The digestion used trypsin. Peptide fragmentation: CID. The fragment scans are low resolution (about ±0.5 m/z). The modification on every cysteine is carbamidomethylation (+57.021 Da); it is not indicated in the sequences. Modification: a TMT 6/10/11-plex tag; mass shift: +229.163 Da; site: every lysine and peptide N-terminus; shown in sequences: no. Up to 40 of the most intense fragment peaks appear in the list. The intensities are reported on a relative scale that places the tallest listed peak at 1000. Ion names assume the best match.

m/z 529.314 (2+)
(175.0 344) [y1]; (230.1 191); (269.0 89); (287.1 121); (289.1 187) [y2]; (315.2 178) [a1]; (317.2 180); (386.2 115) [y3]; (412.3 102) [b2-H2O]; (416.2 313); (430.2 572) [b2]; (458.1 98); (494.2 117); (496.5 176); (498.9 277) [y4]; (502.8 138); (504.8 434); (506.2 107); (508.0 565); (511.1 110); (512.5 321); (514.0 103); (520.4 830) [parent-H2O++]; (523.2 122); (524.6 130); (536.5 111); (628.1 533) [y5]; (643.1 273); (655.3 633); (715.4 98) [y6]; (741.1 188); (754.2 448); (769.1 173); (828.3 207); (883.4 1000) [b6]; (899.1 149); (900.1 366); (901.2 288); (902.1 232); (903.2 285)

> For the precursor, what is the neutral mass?
The value is 1056.613 Da, the product of (m/z − 1.00728) and 2.

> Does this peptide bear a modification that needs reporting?
No, none.

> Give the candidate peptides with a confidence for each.
1. ISEIPNR (prob. 0.95)

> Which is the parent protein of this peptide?
Transforming acidic coiled-coil-containing protein 1 (Tacc1, Q6Y685), residues 490 to 496.

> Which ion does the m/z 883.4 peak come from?
m/z 883.4, ion b6, the first 6 residues (ISEIPN), charge 1+.